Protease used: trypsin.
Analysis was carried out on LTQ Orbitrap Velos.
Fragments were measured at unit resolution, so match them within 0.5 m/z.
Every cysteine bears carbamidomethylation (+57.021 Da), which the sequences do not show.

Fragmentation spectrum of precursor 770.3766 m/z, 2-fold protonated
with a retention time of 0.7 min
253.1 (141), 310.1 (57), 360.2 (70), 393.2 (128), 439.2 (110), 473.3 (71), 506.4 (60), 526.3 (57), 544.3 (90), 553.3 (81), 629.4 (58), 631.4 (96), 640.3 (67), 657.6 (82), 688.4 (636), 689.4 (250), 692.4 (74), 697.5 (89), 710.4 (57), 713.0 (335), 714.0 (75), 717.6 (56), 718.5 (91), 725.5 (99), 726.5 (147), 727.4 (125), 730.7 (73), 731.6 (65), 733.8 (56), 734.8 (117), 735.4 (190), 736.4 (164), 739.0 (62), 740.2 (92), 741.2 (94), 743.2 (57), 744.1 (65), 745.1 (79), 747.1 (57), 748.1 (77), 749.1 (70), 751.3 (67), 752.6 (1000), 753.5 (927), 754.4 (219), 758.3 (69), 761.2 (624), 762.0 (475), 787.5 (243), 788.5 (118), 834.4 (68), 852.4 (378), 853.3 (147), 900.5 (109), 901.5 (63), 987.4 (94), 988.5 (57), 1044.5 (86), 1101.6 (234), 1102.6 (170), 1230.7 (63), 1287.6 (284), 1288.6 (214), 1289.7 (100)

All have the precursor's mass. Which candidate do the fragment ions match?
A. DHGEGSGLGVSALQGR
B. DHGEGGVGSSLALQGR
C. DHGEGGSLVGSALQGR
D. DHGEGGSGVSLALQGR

The answer is DHGEGGSLVGSALQGR, option C. The b and y ion matches total 17 for A, 15 for B, 20 for C and 18 for D.

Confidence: 99%
Peaks accounted for:
| m/z | ion |
|---|---|
| 253.1 | b(2) |
| 310.1 | b(3) |
| 360.2 | y(3) |
| 439.2 | b(4) |
| 473.3 | y(4) |
| 526.3 | y(5)-H2O |
| 544.3 | y(5) |
| 553.3 | b(6) |
| 631.4 | y(6) |
| 640.3 | b(7) |
| 688.4 | y(7) |
| 689.4 | y(7) iso1 |
| 713.0 | y(15)(2+) |
| 761.2 | precursor-H2O(2+) |
| 787.5 | y(8) |
| 788.5 | y(8) iso1 |
| 834.4 | b(9)-H2O |
| 852.4 | b(9) |
| 853.3 | b(9) iso1 |
| 900.5 | y(9) |
| 901.5 | y(9) iso1 |
| 987.4 | y(10) |
| 988.5 | y(10) iso1 |
| 1044.5 | y(11) |
| 1101.6 | y(12) |
| 1102.6 | y(12) iso1 |
| 1230.7 | y(13) |
| 1287.6 | y(14) |
| 1288.6 | y(14) iso1 |